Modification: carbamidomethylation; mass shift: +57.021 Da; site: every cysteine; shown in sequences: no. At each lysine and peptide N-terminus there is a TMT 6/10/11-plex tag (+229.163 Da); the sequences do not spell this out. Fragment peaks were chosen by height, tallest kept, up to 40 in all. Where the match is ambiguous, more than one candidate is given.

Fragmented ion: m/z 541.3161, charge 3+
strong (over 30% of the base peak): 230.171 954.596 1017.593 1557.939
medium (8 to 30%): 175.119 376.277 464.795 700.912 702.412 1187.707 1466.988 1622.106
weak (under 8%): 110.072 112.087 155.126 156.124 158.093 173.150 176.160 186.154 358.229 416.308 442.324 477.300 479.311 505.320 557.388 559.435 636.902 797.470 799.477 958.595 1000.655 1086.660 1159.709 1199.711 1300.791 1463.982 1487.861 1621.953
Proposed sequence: QLEKETLM[+15.9949]R
P(correct): 0.90
Calculated monoisotopic mass: 1620.9275 Da | Precursor mass error: -0.6 ppm | Intensity explained: 23% | Backbone bonds with an ion: 6 of 8
Ions assigned: [(230.171, "cleaved tag"), (175.119, "y1"), (1187.707, "b6"), (158.093, "y1-NH3"), (1086.660, "b5"), (958.595, "y6-CH4SO"), (1159.709, "a6"), (1300.791, "b7"), (358.229, "b1"), (479.311, "b4++"), (112.087, "R-NH3 immonium")]

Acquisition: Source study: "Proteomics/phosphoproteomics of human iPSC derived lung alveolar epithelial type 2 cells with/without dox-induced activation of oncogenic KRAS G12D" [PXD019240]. The specimen is from Homo sapiens. The sample: strain: iPSC line with NKX2-1 GFP and SFTPC tdTomato reporters; material: iPSC-derived alveolar epithelial type 2 cells; genotype: doxycycline-inducible KRAS G12D in AAVS1; extract: whole proteome; tmt mix: doxycycline vs vehicle. enzyme=trypsin. Which instrument? Q Exactive HF-X. Fragments with a clear isotope pattern were recalculated as singly charged ions.